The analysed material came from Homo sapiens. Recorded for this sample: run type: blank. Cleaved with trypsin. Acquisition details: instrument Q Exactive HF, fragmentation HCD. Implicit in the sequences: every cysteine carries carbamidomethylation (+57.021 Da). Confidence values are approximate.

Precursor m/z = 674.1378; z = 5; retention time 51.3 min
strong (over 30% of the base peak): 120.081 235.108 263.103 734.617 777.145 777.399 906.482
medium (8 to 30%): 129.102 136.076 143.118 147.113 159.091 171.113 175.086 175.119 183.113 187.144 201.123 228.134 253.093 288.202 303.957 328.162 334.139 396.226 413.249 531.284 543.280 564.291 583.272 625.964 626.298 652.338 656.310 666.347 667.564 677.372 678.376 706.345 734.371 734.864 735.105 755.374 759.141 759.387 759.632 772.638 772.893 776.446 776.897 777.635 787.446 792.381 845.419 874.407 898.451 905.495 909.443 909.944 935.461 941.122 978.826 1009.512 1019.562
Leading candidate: DFAVLEDHTLAHSLQEQEIEHHLASNVQR
Assignment confidence: 90%
Alternative assignments: nothing close
Modified residues: none | Molecular formula: C145H224N44O49 | Precursor error: +4.1 ppm | Cleavages seen: 12 of 28 | Precursor neutral mass: 3365.653 Da | Residues the ladder does not order: D1-F2, E6-H12, S13-L14, E16-E18, I19-E20, A24-Q28
Peak labels: {"imm(F)": 120.081, "y1": 175.119, "a2": 235.108, "b2": 263.103, "b3": 334.139, "y9^2": 531.284, "y11^2": 652.338, "y7": 787.446, "y14^2": 845.419, "b23^3": 898.451, "y8-18": 906.482, "y15^2": 909.443, "y15^2 isotope": 909.944, "y24^3": 941.122, "y25^3": 978.826, "y17^2": 1009.512}